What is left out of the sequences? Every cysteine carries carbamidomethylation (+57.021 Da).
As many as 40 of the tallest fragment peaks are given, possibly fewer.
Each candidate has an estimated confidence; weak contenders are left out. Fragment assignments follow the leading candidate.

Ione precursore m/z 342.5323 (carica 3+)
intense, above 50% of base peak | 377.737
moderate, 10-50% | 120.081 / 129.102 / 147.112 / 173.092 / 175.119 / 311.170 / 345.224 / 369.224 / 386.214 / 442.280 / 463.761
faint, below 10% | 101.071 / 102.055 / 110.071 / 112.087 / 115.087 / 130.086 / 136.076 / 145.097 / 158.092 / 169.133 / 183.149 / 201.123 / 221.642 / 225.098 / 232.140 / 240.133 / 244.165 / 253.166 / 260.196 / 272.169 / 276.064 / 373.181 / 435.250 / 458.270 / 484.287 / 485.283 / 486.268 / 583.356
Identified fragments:
* 175.119 = y1 +R
* 232.140 = y2 +G
* 386.214 = y4 +PG
* 485.283 = y5 +V
* 377.737 = y7²⁺ +LR
* 435.250 = y8²⁺ +D
* 463.761 = y9²⁺ +G
* 158.092 = y1-NH3
* 129.102 = a2
* 311.170 = internal-VPGG
* 484.287 = internal-DLRV
* 112.087 = R-NH3 immonium
Potential peptides: {"VGDLRVPGGR": "99%"}
Modified residues: none
Elemental formula: C43H76N16O13
Precursor mass error: -2.6 ppm
Taxon: Homo sapiens
Order not shown by the fragments: L4-R5, P7-G8

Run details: The analysed material came from Homo sapiens. Digestion of the proteins employed trypsin. Fragmentation method: HCD.